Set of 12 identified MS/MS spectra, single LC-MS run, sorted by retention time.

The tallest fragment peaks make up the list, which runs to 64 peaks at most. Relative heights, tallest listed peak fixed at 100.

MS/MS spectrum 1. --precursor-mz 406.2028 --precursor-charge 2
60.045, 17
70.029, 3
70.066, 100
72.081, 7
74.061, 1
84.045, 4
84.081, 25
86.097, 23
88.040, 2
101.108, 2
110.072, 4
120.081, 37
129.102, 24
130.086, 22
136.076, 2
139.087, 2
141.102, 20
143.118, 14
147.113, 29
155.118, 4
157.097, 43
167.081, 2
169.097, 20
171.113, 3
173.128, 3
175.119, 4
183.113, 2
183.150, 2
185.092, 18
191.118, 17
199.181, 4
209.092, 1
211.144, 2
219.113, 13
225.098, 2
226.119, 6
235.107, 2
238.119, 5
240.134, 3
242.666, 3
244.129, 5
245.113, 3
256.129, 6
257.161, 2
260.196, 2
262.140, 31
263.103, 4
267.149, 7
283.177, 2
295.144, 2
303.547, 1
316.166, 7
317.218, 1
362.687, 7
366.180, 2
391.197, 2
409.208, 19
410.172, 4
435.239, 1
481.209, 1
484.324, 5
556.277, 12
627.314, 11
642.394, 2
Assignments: 147.113 = y1 +K, 262.140 = y2 +D, 409.208 = y3 +F, 556.277 = y4 +F, 627.314 = y5 +A, 362.687 = y6++ +P, 185.092 = b2 +SP, 256.129 = b3 +A, 129.102 = y1-H2O, 130.086 = y1-NH3, 244.129 = y2-H2O, 245.113 = y2-NH3, 391.197 = y3-H2O, 167.081 = b2-H2O, 238.119 = b3-H2O, 60.045 = a1, 157.097 = a2, 141.102 = int. PA-CO, 169.097 = int. PA, 191.118 = int. AF-CO, 219.113 = int. AF, 235.107 = int. FD-CO, 263.103 = int. FD, 267.149 = int. FF-CO, 295.144 = int. FF, 316.166 = int. PAF, 366.180 = int. AFF, 410.172 = int. FFD, 481.209 = int. AFFD, 70.066 = imm P, 84.081 = imm K-NH3, 88.040 = imm D, 101.108 = imm K, 120.081 = imm F
Peptide matches:
* SPAFFDK, probability 99%
Molecular formula: C39H54N8O11
Calculated mass: 810.3912 Da
Explained intensity: 82%
Organism: Staphylococcus aureus
Precursor neutral mass: 810.391 Da

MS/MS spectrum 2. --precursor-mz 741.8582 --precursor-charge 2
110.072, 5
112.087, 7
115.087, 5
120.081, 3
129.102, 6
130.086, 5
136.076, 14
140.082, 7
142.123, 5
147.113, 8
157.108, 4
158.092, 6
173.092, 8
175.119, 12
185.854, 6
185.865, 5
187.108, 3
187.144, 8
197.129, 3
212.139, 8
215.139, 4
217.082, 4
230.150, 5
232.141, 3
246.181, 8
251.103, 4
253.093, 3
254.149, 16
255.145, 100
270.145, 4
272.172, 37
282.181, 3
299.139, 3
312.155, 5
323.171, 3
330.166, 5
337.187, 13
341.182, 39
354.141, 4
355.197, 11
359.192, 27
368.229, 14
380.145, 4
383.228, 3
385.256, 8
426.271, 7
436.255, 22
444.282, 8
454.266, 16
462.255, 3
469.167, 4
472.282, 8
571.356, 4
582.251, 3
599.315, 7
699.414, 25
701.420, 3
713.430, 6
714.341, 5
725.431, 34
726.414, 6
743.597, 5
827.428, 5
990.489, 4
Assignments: 147.113 = y1 +K, 246.181 = y2 +V, 462.255 = y4 +TD, 599.315 = y5 +H, 714.341 = y6 +D, 827.428 = y7 +L, 990.489 = y8 +Y, 215.139 = b2 +IT, 330.166 = b3 +D, 129.102 = y1-H2O, 130.086 = y1-NH3, 197.129 = b2-H2O, 312.155 = b3-H2O, 187.144 = a2, 110.072 = imm H, 136.076 = imm Y
Peptide matches:
* ITDYYLDHTDVK, probability 90%
Molecular formula: C67H99N15O23
Calculated mass: 1481.7038 Da
Explained intensity: 15%
Organism: Staphylococcus aureus
Precursor neutral mass: 1481.702 Da

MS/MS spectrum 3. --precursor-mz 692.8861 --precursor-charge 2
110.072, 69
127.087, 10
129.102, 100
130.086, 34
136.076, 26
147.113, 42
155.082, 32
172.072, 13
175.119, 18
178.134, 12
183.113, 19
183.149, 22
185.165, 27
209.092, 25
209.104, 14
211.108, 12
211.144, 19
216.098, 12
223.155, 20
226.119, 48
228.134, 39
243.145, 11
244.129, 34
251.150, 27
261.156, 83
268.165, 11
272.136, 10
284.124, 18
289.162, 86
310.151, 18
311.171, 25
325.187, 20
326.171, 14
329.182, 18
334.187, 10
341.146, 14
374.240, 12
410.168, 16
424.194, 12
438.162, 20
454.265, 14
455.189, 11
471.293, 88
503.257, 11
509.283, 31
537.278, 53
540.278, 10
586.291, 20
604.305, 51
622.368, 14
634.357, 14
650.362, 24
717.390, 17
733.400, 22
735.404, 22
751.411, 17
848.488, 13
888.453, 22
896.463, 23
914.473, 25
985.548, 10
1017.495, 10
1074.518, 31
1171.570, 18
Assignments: 147.113 = y1 +K, 261.156 = y2 +N, 374.240 = y3 +L, 471.293 = y4 +P, 634.357 = y5 +Y, 735.404 = y6 +T, 848.488 = y7 +I, 985.548 = y8 +H, 228.134 = b2 +LN, 329.182 = b3 +T, 537.278 = b5 +AH, 650.362 = b6 +I, 751.411 = b7 +T, 914.473 = b8 +Y, 129.102 = y1-H2O, 130.086 = y1-NH3, 243.145 = y2-H2O, 244.129 = y2-NH3, 454.265 = y4-NH3, 717.390 = y6-H2O, 211.108 = b2-NH3, 311.171 = b3-H2O, 733.400 = b7-H2O, 896.463 = b8-H2O, 509.283 = a5, 622.368 = a6, 183.149 = int. PL-CO, 209.104 = int. AH, 211.144 = int. PL, 216.098 = int. NT, 223.155 = int. HI-CO, 251.150 = int. HI, 310.151 = int. TAH, 325.187 = int. PLN, 424.194 = int. NTAH, 110.072 = imm H, 136.076 = imm Y
Peptide matches:
* LNTAHITYPLNK, probability 99%
Molecular formula: C63H101N17O18
Calculated mass: 1383.7510 Da
Explained intensity: 64%
Precursor neutral mass: 1383.758 Da

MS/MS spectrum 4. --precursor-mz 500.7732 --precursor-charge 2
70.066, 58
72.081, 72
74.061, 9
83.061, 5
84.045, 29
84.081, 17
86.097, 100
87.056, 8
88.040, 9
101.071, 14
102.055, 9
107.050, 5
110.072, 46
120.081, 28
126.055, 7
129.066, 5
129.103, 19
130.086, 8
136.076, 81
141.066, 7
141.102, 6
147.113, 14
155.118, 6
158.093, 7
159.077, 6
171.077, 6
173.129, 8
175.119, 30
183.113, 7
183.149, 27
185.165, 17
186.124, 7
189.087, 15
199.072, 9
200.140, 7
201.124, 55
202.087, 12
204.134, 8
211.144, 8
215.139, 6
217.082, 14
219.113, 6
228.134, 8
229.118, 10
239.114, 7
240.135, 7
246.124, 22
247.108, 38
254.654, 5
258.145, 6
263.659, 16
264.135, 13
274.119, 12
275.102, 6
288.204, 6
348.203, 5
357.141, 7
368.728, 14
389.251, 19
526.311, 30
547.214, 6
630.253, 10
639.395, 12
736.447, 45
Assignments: 147.113 = y1 +K, 204.134 = y2 +G, 229.118 = b2 +DL, 129.103 = y1-H2O, 130.086 = y1-NH3, 186.124 = y2-H2O, 88.040 = a1, 201.124 = a2, 72.081 = imm V, 84.045 = imm Q-NH3, 84.081 = imm K-NH3, 86.097 = imm L/I, 87.056 = imm N, 101.071 = imm Q
Peptide matches:
* DLNVQNLGK, probability 90%
Molecular formula: C42H73N13O15
Calculated mass: 999.5349 Da
Explained intensity: 33%
Precursor neutral mass: 999.532 Da

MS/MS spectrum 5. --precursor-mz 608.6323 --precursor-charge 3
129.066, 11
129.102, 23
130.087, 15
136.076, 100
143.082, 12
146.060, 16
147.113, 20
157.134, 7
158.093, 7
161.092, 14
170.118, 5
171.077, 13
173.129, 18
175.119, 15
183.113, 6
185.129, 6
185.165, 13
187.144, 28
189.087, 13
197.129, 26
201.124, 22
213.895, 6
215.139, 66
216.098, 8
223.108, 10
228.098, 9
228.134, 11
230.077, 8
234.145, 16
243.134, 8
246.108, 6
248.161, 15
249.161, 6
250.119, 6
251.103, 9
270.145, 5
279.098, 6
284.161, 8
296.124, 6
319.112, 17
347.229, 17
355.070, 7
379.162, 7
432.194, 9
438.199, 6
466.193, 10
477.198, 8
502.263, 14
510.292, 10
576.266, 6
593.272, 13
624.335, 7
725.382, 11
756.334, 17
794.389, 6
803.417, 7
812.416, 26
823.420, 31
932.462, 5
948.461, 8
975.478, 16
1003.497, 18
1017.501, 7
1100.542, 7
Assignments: 147.113 = y1 +K, 248.161 = y2 +T, 347.229 = y3 +V, 823.420 = y7, 1017.501 = y9 +GH, 189.087 = b2 +ST, 129.102 = y1-H2O, 130.087 = y1-NH3, 1100.542 = y10-CH4SO, 171.077 = b2-H2O, 284.161 = b3-H2O, 161.092 = a2, 228.098 = int. SSA-H2O, 246.108 = int. SSA, 477.198 = int. PSYE, 576.266 = int. PSYEV, 136.076 = imm Y
Peptide matches:
* STLSSAIM(ox)GHPSYEVTK, probability 90%
Molecular formula: C78H126N20O28S
Calculated mass: 1822.8771 Da
Explained intensity: 35%
Precursor neutral mass: 1822.875 Da

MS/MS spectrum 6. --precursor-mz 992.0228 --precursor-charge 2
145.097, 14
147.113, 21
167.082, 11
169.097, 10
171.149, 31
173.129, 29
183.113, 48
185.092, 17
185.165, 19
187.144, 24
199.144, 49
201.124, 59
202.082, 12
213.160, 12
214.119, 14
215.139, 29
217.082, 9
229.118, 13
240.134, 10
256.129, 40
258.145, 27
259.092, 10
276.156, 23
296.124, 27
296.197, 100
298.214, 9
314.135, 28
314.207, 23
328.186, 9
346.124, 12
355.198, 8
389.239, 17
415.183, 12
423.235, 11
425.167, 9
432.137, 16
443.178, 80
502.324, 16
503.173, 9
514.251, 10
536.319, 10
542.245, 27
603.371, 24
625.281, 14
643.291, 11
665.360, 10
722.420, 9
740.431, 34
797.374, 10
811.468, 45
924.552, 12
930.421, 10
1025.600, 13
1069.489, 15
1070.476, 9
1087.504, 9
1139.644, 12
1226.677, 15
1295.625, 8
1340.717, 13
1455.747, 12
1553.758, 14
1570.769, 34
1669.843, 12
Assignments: 147.113 = y1 +K, 276.156 = y2 +E, 389.239 = y3 +I, 502.324 = y4 +L, 603.371 = y5 +T, 740.431 = y6 +H, 811.468 = y7 +A, 924.552 = y8 +I, 1025.600 = y9 +T, 1139.644 = y10 +N, 1226.677 = y11 +S, 1340.717 = y12 +N, 1455.747 = y13 +D, 1570.769 = y14 +D, 1669.843 = y15 +V, 201.124 = b2 +VT, 314.207 = b3 +I, 258.145 = y2-H2O, 722.420 = y6-H2O, 1553.758 = y14-NH3, 183.113 = b2-H2O, 296.197 = b3-H2O, 173.129 = a2, 185.165 = int. IV-CO, 187.144 = int. TI-CO, 202.082 = int. NS, 213.160 = int. IV, 215.139 = int. TI, 328.186 = int. IVD, 423.235 = int. TIAH, 432.137 = int. DDNS
Peptide matches:
* VTIVDDNSNTIAHTLIEK, probability 99%
Molecular formula: C85H143N23O31
Calculated mass: 1982.0320 Da
Explained intensity: 57%
Precursor neutral mass: 1982.031 Da

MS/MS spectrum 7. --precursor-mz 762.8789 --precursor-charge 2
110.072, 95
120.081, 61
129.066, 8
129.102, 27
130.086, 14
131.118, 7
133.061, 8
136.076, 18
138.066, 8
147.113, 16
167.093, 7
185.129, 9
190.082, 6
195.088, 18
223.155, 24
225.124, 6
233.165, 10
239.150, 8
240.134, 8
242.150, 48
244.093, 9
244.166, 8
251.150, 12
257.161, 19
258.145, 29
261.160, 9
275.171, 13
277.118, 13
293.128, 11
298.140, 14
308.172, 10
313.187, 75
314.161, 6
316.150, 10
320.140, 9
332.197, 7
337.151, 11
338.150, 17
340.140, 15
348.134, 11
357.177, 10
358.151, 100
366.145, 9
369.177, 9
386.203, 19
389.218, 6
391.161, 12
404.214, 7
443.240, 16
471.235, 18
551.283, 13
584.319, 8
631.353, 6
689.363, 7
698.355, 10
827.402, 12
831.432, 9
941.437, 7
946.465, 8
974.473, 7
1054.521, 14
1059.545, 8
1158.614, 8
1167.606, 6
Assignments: 147.113 = y1 +K, 275.171 = y2 +Q, 404.214 = y3 +E, 551.283 = y4 +F, 941.437 = y7 +NEF, 1054.521 = y8 +L, 1167.606 = y9 +I, 358.151 = b3 +YGH, 471.235 = b4 +I, 584.319 = b5 +L, 827.402 = b7 +NE, 974.473 = b8 +F, 129.102 = y1-H2O, 130.086 = y1-NH3, 257.161 = y2-H2O, 258.145 = y2-NH3, 386.203 = y3-H2O, 340.140 = b3-H2O, 443.240 = a4, 167.093 = int. GH-CO, 195.088 = int. GH, 223.155 = int. HI-CO, 244.093 = int. NE, 251.150 = int. HI, 277.118 = int. EF, 308.172 = int. GHI, 357.177 = int. LNE, 391.161 = int. NEF, 110.072 = imm H, 120.081 = imm F, 136.076 = imm Y
Peptide matches:
* YGHILNEFFEQK, probability 99%
Molecular formula: C72H101N17O20
Calculated mass: 1523.7409 Da
Explained intensity: 62%
Precursor neutral mass: 1523.743 Da

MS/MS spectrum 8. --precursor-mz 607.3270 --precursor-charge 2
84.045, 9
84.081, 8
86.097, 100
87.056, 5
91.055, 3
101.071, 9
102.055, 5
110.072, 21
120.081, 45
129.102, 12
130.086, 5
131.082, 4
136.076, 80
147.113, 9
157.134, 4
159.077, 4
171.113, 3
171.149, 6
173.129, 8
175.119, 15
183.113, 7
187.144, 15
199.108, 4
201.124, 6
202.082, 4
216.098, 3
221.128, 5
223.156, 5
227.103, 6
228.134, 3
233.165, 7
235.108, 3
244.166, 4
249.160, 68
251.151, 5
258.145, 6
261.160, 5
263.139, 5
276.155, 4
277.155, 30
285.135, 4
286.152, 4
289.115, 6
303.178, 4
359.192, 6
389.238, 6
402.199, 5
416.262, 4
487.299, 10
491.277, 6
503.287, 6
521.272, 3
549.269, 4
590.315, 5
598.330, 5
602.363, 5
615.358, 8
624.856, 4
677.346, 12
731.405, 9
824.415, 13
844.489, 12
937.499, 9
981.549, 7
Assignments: 147.113 = y1 +K, 276.155 = y2 +E, 389.238 = y3 +L, 503.287 = y4 +N, 590.315 = y5 +S, 677.346 = y6 +S, 824.415 = y7 +F, 937.499 = y8 +L, 277.155 = b2 +IY, 129.102 = y1-H2O, 130.086 = y1-NH3, 258.145 = y2-H2O, 249.160 = a2, 202.082 = int. SN, 228.134 = int. NL, 233.165 = int. LF-CO, 235.108 = int. FS, 261.160 = int. LF, 289.115 = int. SSN, 402.199 = int. SSNL, 84.045 = imm E-H2O, 84.081 = imm K-NH3, 86.097 = imm L/I, 87.056 = imm N, 102.055 = imm E, 120.081 = imm F, 136.076 = imm Y
Peptide matches:
* IYLFSSNLEK, probability 99%
Molecular formula: C57H88N12O17
Calculated mass: 1212.6390 Da
Explained intensity: 66%
Precursor neutral mass: 1212.639 Da

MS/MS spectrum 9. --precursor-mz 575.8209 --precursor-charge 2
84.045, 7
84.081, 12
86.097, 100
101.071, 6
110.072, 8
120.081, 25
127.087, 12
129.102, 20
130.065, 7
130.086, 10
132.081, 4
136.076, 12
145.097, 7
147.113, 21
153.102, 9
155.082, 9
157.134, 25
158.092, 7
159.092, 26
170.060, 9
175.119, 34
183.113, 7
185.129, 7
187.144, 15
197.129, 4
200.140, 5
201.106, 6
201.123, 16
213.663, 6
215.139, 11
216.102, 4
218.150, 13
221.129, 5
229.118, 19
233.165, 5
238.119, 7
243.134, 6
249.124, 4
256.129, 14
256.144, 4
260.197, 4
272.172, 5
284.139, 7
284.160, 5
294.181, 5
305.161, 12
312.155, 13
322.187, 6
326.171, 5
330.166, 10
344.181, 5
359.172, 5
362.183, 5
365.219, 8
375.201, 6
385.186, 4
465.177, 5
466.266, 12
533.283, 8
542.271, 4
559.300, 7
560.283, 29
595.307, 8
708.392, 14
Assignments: 147.113 = y1 +K, 218.150 = y2 +A, 365.219 = y3 +F, 466.266 = y4 +T, 595.307 = y5 +E, 708.392 = y6 +I, 229.118 = b2 +ID, 330.166 = b3 +T, 129.102 = y1-H2O, 130.086 = y1-NH3, 200.140 = y2-H2O, 312.155 = b3-H2O, 201.123 = a2, 326.171 = int. IET-H2O, 344.181 = int. IET, 84.045 = imm E-H2O, 84.081 = imm K-NH3, 86.097 = imm L/I, 120.081 = imm F
Peptide matches:
* IDTIIETFAK, probability 99%
Molecular formula: C53H87N11O17
Calculated mass: 1149.6281 Da
Explained intensity: 45%
Precursor neutral mass: 1149.627 Da

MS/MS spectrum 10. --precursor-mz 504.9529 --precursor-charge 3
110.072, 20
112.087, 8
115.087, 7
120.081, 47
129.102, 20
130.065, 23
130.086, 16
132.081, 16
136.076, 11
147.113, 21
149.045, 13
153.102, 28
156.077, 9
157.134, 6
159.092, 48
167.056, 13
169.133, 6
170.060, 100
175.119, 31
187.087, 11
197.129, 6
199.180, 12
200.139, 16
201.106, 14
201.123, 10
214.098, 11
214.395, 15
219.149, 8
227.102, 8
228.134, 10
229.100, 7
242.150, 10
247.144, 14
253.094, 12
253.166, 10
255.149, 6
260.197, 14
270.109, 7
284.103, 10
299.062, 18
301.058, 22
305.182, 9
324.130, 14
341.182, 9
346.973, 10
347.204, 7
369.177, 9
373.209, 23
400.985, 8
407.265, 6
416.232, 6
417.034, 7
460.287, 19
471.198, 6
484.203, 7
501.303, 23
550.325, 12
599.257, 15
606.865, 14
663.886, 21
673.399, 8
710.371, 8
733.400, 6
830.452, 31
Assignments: 175.119 = y1 +R, 733.400 = y6, 830.452 = y7 +P, 550.325 = y9++ +IR, 606.865 = y10++ +I, 663.886 = y11++ +N, 284.103 = b2-NH3, 112.087 = imm R-NH3, 120.081 = imm F, 159.092 = imm W
Peptide matches:
* WNIIRPPFNVTR, probability 99%
Molecular formula: C71H109N21O16
Calculated mass: 1511.8361 Da
Explained intensity: 24%
Organism: Staphylococcus aureus
Precursor neutral mass: 1511.837 Da

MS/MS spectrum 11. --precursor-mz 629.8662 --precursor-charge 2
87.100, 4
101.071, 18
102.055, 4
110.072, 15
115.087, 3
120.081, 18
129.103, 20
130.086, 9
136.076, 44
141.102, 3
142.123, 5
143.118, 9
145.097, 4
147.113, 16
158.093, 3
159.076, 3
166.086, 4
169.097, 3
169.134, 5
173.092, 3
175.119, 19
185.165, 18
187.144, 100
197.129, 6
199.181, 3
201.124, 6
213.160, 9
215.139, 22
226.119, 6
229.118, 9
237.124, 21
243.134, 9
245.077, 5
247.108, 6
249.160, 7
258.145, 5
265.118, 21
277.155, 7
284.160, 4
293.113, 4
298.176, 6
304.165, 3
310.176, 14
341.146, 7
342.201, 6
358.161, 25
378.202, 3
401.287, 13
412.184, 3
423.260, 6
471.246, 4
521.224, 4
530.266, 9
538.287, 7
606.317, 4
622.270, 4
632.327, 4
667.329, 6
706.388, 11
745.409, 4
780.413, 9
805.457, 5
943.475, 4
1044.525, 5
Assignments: 147.113 = y1 +K, 632.327 = y5, 745.409 = y6 +I, 213.160 = b2 +VL, 129.103 = y1-H2O, 130.086 = y1-NH3, 258.145 = y2-NH3, 185.165 = a2, 101.071 = imm Q, 102.055 = imm E
Peptide matches:
* VLSTIIDELQK, probability 90%
Molecular formula: C56H99N13O19
Calculated mass: 1257.7180 Da
Explained intensity: 17%
Precursor neutral mass: 1257.718 Da

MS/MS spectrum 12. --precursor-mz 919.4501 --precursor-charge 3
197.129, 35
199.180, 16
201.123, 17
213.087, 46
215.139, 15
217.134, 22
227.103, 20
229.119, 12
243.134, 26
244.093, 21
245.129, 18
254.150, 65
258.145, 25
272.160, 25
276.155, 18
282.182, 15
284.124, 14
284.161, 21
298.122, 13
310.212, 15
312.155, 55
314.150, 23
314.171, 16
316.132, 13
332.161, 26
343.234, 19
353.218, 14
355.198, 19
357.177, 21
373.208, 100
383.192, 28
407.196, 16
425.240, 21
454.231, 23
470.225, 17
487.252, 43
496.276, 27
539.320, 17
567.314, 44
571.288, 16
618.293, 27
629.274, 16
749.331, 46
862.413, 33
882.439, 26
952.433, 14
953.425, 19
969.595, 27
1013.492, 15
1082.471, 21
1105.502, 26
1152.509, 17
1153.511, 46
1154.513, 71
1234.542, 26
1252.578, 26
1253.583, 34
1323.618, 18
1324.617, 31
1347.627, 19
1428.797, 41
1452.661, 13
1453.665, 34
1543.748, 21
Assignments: 276.155 = y2 +EK, 373.208 = y3 +P, 487.252 = y4 +N, 618.293 = y5 +M, 749.331 = y6 +M, 862.413 = y7 +I, 1105.502 = y9 +NE, 1234.542 = y10 +E, 1347.627 = y11 +L, 1543.748 = y13 +PV, 353.218 = b4, 567.314 = b6 +DV, 882.439 = b9 +PSM, 258.145 = y2-H2O, 355.198 = y3-H2O, 470.225 = y4-NH3, 539.320 = a6, 284.124 = int. APD, 284.161 = int. VPS, 298.122 = int. PSM-H2O, 310.212 = int. PVL, 312.155 = int. PDV, 314.150 = int. PFS-H2O, 316.132 = int. PSM, 332.161 = int. PFS, 357.177 = int. LEN, 383.192 = int. APDV
Peptide matches:
* LAAPDVPSMPFSPVLENEIMMNPEK, probability 98%
Molecular formula: C122H194N28O38S3
Calculated mass: 2755.3271 Da
Explained intensity: 45%
Precursor neutral mass: 2755.328 Da
Apparently also in the isolation window: ASLIEAVAETSDELMEK (2+), giving 272.160 = b3, 407.196 = y3, 952.433 = y8, 1152.509 = y10

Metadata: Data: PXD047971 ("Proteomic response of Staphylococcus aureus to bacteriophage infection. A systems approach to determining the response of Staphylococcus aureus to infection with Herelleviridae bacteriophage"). Organism of origin: Staphylococcus aureus. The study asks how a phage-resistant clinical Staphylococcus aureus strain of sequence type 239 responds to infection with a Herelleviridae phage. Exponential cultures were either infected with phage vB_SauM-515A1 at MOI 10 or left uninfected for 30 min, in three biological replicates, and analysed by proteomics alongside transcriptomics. Cells were lysed with lysostaphin and deoxycholate, reduced with TCEP, alkylated with chloroacetamide, precipitated with chloroform-methanol, digested with trypsin and desalted on C18. Analysis was by nanoLC reversed-phase C18 on a Q Exactive HF-X with nano-ESI. Recorded for this sample: strain: SA191REV (sequence type 239); material: cells; medium: LB. The proteins had been digested by trypsin.